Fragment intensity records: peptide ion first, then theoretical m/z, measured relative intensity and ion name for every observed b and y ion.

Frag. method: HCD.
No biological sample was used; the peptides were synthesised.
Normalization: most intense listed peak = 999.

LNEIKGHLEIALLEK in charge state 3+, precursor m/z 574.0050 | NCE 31
147.113|469 [y1]  228.134|541 [b2]  276.155|322 [y2]  357.177|441 [b3]  389.239|284 [y3]  396.722|141 [b7 2+]  453.264|119 [b8 2+]  470.261|32 [b4]  502.324|193 [y4]  517.785|350 [b9 2+]
533.319|87 [y9 2+]  561.830|228 [y10 2+]  573.361|393 [y5]  609.846|535 [b11 2+]  625.877|535 [y11 2+]  666.388|295 [b12 2+]  682.419|678 [y12 2+]  686.445|429 [y6]  746.940|683 [y13 2+]  787.451|79 [b14 2+]
792.436|292 [b7]  803.962|999 [y14 2+]  815.487|426 [y7]  928.571|200 [y8]  1034.563|39 [b9]  1065.630|108 [y9]  1122.652|274 [y10]  1218.684|83 [b11]  1250.747|80 [y11]

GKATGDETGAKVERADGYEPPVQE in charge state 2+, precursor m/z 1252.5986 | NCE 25
472.240|53 [y4]  530.257|143 [b6]  569.293|999 [y5]  659.299|37 [b7]  698.336|62 [y6]  918.420|129 [y8]  968.456|100 [b19 2+]  1016.982|52 [b20 2+]  1065.509|46 [b21 2+]  1115.043|280 [b22 2+]
1124.522|98 [y21 2+]  1160.040|82 [y22 2+]  1179.072|324 [b23 2+]  1260.585|42 [y11]  1586.777|135 [b16]  1935.904|136 [b19]

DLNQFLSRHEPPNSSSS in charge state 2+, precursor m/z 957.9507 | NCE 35
106.050|5 [y1]  193.082|27 [y2]  229.118|90 [b2]  280.114|7 [y3]  343.161|78 [b3]  367.146|6 [y4]  471.220|75 [b4]  481.189|8 [y5]  556.286|15 [b9 2+]  578.242|155 [y6]
618.288|51 [b5]  620.807|45 [b10 2+]  669.333|143 [b11 2+]  675.294|999 [y7]  717.860|14 [b12 2+]  722.844|13 [y13 2+]  731.372|15 [b6]  774.881|44 [b13 2+]  786.874|8 [y14 2+]  818.397|30 [b14 2+]
818.404|30 [b7]  843.895|23 [y15 2+]  861.913|6 [b15 2+]  900.437|14 [y16 2+]  905.429|13 [b16 2+]  941.396|19 [y9]  974.505|83 [b8]  1097.497|18 [y10]  1111.564|103 [b9]  1184.529|47 [y11]
1240.607|294 [b10]  1297.613|31 [y12]  1337.660|11 [b11]  1444.682|11 [y13]

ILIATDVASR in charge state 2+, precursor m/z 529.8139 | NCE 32
175.119|58 [y1]  227.175|748 [b2]  262.151|22 [y2]  324.669|10 [y6 2+]  333.188|53 [y3]  340.259|86 [b3]  360.188|3 [y7 2+]  411.297|17 [b4]  416.730|18 [y8 2+]  432.257|180 [y4]
473.272|9 [y9 2+]  547.283|115 [y5]  648.331|426 [y6]  719.368|826 [y7]  832.452|999 [y8]  945.536|113 [y9]

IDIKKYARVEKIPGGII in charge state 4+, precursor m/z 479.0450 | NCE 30
132.102|800 [y1]  229.118|121 [b2]  245.186|47 [y2]  302.207|4 [y3]  342.202|38 [b3]  456.282|38 [y5]  481.961|15 [y13 3+]  486.633|16 [b12 3+]  494.801|20 [b8 2+]  518.984|121 [b13 3+]
524.659|54 [y14 3+]  537.991|20 [b14 3+]  556.998|999 [b15 3+]  562.354|96 [y15 3+]  576.859|13 [y11 2+]  594.693|745 [b16 3+]  598.392|30 [b5]  600.696|356 [y16 3+]  608.856|39 [b10 2+]  658.390|48 [y12 2+]
672.904|135 [b11 2+]  722.438|65 [y13 2+]  729.446|152 [b12 2+]  761.456|13 [b6]  777.972|29 [b13 2+]  786.485|183 [y14 2+]  806.483|13 [b14 2+]  834.993|213 [b15 2+]  843.027|95 [y15 2+]  988.594|18 [b8]
1216.705|11 [b10]  1344.800|9 [b11]